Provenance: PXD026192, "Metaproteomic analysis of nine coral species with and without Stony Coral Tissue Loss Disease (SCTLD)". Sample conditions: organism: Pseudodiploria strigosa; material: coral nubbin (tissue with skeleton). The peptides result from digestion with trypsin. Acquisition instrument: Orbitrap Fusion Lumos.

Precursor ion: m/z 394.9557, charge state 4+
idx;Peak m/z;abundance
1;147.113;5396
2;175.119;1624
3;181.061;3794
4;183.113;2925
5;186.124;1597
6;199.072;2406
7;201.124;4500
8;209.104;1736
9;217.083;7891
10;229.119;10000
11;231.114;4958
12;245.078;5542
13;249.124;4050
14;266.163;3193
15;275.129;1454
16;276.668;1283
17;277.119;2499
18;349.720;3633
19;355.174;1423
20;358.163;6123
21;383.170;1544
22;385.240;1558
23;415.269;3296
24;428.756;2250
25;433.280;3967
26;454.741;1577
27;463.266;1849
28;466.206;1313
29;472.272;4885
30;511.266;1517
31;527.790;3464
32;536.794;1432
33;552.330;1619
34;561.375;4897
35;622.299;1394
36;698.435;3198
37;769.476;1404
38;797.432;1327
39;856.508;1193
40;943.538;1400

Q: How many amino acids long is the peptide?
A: 14 amino acid residues.

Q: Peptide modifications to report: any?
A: No reportable modification.

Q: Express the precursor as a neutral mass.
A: Result 1575.794 Da; calc: (m/z − 1.00728) × 4.

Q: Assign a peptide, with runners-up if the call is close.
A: LDEFESSAHKTGKK - 0.99

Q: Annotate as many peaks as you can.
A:
y1: 147.11
y4: 433.28
y5: 561.38
y6: 698.44
y6 2+: 349.72
y7: 769.48
y7 2+: 385.24
y8: 856.51
y8 2+: 428.76
y9: 943.54
y9 2+: 472.27
y10 2+: 536.79
b2: 229.12
b3: 358.16
y4-H2O: 415.27
y9-H2O 2+: 463.27
y10-H2O 2+: 527.79
a2: 201.12
int GK: 186.12
int ES-H2O: 199.07
int AH: 209.10
int ES: 217.08
int DE: 245.08
int EF-CO: 249.12
int HK: 266.16
int EF: 277.12
int SSAH: 383.17